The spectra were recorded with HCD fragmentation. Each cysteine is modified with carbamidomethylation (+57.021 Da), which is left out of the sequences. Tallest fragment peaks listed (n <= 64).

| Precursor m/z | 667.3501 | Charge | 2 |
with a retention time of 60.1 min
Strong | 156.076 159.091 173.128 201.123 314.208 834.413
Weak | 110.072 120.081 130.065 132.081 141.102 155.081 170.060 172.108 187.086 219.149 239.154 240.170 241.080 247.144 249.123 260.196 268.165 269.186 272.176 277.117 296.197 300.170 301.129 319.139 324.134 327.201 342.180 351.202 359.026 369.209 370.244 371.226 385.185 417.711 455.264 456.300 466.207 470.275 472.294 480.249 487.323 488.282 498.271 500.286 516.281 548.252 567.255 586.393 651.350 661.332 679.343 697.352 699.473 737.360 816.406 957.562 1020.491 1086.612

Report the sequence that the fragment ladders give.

The precursor sits at m/z 667.3501 with charge 2+, so the neutral mass is 1332.686 Da.

y series read C-terminus first; origin at water plus a proton (19.018):
y1 156.076: +137.058 = H
y2 319.139: +163.063 = Y
y3 466.207: +147.068 = F
y4 567.255: +101.048 = T
y6 737.360: +170.105 = a mass that would fit A + V, or G + L/I
y7 834.413: +97.053 = P
y8 1020.491: +186.078 = W
What remains between the final y ion and the whole peptide (MH+)? 313.20 = residues not identified by this step

b ladder from the N-terminus, baseline proton = 1.007:
b2 201.123: +200.116 = a mass that would fit L/I + S, or T + V
b3 314.208: +113.085 = L/I
b4 500.286: +186.078 = W

Partial sequence: (200.116 Da)LWP(170.105 Da)TFYH. Read L as L or I.

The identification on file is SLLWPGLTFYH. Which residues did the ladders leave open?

200.116 = SL (calculated 200.116)
170.105 = GL (calculated 170.106)
Peptide mass: 1332.687 Da (calculated).

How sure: confident
Fragment assignments: 110.072 imm. H, 120.081 imm. F, 155.081 internal-PG, 156.076 y1, 159.091 imm. W, 173.128 a2, 201.123 b2, 249.123 internal-TF, 268.165 internal-PGL, 272.176 internal-LW-CO, 296.197 b3-H2O, 300.170 internal-LW, 301.129 y2-H2O, 314.208 b3, 319.139 y2, 369.209 internal-PGLT, 417.711 y7^2+, 466.207 y3, 472.294 a4, 500.286 b4, 516.281 internal-PGLTF, 567.255 y4, 679.343 internal-PGLTFY, 737.360 y6, 816.406 y7-H2O, 834.413 y7, 1020.491 y8
Apparently also in the isolation window: VFEEEIVVQIK, charge 2, m/z 666.87; its peaks: 247.144 b2, 260.196 y2, 487.323 y4, 586.393 y5, 699.473 y6, 957.562 y8